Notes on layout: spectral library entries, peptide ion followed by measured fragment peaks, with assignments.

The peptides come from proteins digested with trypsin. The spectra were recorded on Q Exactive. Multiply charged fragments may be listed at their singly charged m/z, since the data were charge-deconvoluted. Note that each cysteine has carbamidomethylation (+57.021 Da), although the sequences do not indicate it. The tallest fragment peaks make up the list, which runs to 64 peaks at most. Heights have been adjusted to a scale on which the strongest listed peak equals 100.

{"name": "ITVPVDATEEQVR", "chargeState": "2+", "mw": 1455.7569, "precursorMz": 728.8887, "peaks": [[101.07, 5, "imm(Q)"], [102.06, 6, "imm(E)"], [110.07, 14], [120.08, 8], [129.10, 13], [130.09, 4], [133.09, 5], [136.08, 15], [147.11, 5], [159.09, 7], [169.13, 30], [173.09, 5, "AT internal"], [175.12, 21, "y1"], [177.10, 4], [183.08, 4], [183.11, 5, "TV-H2O internal"], [185.09, 4], [187.14, 24, "a2"], [197.13, 50, "b2-H2O"], [201.12, 7, "TV internal"], [212.10, 8], [215.12, 4], [215.14, 34, "b2"], [225.12, 4], [229.12, 7], [235.14, 4], [243.13, 6], [257.14, 7], [283.14, 4], [285.13, 10], [288.20, 5], [296.20, 17, "b3-H2O"], [312.16, 9, "PVD internal"], [362.20, 5], [372.17, 4], [383.19, 5, "PVDA internal"], [402.24, 4, "y3"], [437.21, 4], [531.29, 4, "y4"], [580.28, 4], [693.37, 4], [719.37, 4], [733.35, 6], [761.38, 13, "y6"], [832.41, 22, "y7"], [846.43, 18], [855.47, 15], [863.47, 4], [866.43, 6], [868.52, 7], [871.51, 8], [884.49, 6], [947.44, 50, "y8"], [983.49, 5], [1029.41, 4], [1046.51, 14, "y9"], [1060.56, 7], [1100.44, 5], [1130.60, 4], [1143.56, 100, "y10"], [1170.62, 15], [1213.54, 5], [1242.63, 4, "y11"], [1455.64, 10]]}
Match probability: 99%

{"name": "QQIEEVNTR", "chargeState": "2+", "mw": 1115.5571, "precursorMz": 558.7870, "peaks": [[83.06, 10], [84.05, 24, "imm(E-H2O)"], [84.08, 43], [86.10, 100, "imm(L/I)"], [101.07, 21, "a1"], [102.06, 7, "imm(E)"], [110.07, 31], [113.07, 8], [115.09, 10], [116.07, 6], [128.08, 18], [129.07, 21], [129.10, 71], [130.09, 24], [136.08, 22], [141.07, 25], [142.94, 11], [146.09, 20], [147.11, 26], [155.08, 9], [157.10, 8], [159.08, 20], [164.92, 15], [171.08, 12], [175.12, 32, "y1"], [187.07, 10], [195.08, 9], [197.13, 10], [204.13, 13], [207.11, 8], [209.14, 30], [211.12, 22], [212.10, 13], [215.14, 10, "IE-CO internal"], [217.08, 7], [221.10, 9], [237.13, 20], [239.11, 41, "b2-H2O"], [240.10, 45, "b2-NH3"], [243.13, 7, "IE internal"], [257.12, 13, "b2"], [259.09, 9, "EE internal"], [300.12, 7], [303.20, 19], [325.19, 15], [352.20, 13, "b3-H2O"], [353.18, 12, "b3-NH3"], [373.18, 7, "y3-NH3"], [390.21, 12, "y3"], [392.11, 7], [457.21, 6], [489.28, 35, "y4"], [503.25, 6], [600.31, 8, "y5-H2O"], [603.30, 12], [616.38, 9], [618.32, 59, "y5"], [687.42, 10], [729.35, 19, "y6-H2O"], [747.36, 77, "y6"], [859.41, 7], [860.45, 73, "y7"], [880.44, 19], [1098.56, 46]]}
Match probability: 99%

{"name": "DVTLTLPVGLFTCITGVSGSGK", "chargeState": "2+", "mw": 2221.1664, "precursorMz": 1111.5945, "peaks": [[165.09, 8], [179.11, 6], [183.10, 6], [187.11, 9, "a2"], [187.14, 10, "TL-CO internal"], [193.12, 6], [197.13, 11, "PV internal"], [199.13, 6], [215.10, 7, "b2"], [215.14, 9, "TL internal"], [221.12, 6], [233.36, 5], [240.20, 6], [241.36, 8], [254.15, 6, "PVG internal"], [256.23, 11], [259.17, 5], [259.81, 5], [298.14, 18, "b3-H2O"], [298.18, 26], [310.21, 5, "LPV internal"], [316.15, 22, "b3"], [348.19, 8, "y4"], [382.65, 6], [411.22, 18, "b4-H2O"], [429.23, 6, "b4"], [435.22, 14, "y5"], [467.00, 5], [494.26, 33], [508.28, 11], [512.27, 32, "b5-H2O"], [514.31, 5], [530.28, 13, "b5"], [591.31, 8, "y7"], [607.34, 6], [625.35, 8, "b6-H2O"], [692.35, 14, "y8"], [793.39, 8], [935.88, 6], [965.47, 6, "y10"], [992.98, 6], [1066.52, 15, "y11"], [1117.61, 6], [1145.62, 6], [1213.59, 15, "y12"], [1383.69, 16, "y14"], [1482.77, 7, "y15"], [1579.81, 100, "y16"], [1581.84, 12], [1793.94, 8, "y18"]]}
Match probability: 99%